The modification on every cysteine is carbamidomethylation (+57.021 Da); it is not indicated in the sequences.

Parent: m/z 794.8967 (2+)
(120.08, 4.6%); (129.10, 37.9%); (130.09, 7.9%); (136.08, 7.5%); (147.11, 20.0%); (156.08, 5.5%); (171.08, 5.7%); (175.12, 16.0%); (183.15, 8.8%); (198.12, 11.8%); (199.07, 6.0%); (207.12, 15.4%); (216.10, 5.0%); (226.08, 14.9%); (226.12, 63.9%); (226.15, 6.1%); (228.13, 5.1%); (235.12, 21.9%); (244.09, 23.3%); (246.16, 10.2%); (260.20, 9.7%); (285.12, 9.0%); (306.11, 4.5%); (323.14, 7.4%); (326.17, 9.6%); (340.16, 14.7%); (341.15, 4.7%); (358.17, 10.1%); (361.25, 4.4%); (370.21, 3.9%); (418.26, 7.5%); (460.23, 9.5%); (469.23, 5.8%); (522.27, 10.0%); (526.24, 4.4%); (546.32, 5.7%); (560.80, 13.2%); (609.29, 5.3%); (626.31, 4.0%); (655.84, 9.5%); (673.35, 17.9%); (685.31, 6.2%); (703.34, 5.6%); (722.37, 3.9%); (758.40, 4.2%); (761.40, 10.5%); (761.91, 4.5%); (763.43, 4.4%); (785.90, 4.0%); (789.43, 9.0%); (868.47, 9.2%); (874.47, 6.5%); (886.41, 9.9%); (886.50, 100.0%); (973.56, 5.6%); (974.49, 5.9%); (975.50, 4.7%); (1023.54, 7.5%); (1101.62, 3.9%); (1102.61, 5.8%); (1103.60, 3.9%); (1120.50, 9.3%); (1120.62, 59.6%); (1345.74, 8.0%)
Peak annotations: 129.10 -> y1-H2O, 130.09 -> y1-NH3, 147.11 -> y1, 216.10 -> a2, 226.08 -> b2-H2O, 244.09 -> b2, 260.20 -> y2, 323.14 -> b3-H2O, 340.16 -> NPQ internal, 341.15 -> b3, 361.25 -> y3, 418.26 -> y4, 460.23 -> PQPH internal, 526.24 -> PGWQG internal, 546.32 -> y5, 560.80 -> y10^2+, 673.35 -> y12^2+, 685.31 -> b6-H2O, 789.43 -> y7, 868.47 -> y8-H2O, 1023.54 -> y9
Candidate peptides:
1) ENPQPHPGWQGTLK (prob. 99%)
Modified residues: none
Elemental formula: C71H105N21O21
Calculated monoisotopic mass: 1587.7794 Da
Error: -0.3 ppm
Intensity explained: 32%
Bonds covered: 10 of 13
Measured neutral mass: 1587.779 Da
Stretches of unproven order: E1-N2, H6-P7, G8-W9

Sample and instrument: Sample from Homo sapiens. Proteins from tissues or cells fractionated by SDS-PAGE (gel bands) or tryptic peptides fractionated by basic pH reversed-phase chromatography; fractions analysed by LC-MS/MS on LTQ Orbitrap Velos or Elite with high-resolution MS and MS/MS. The sample: clinical group: histologically normal; time: fetal; material: gut; extract: basic reversed-phase peptide fractionation; method: basic reversed-phase fractionation, LTQ Orbitrap Elite; fraction: 02. Fragmentation was done with HCD.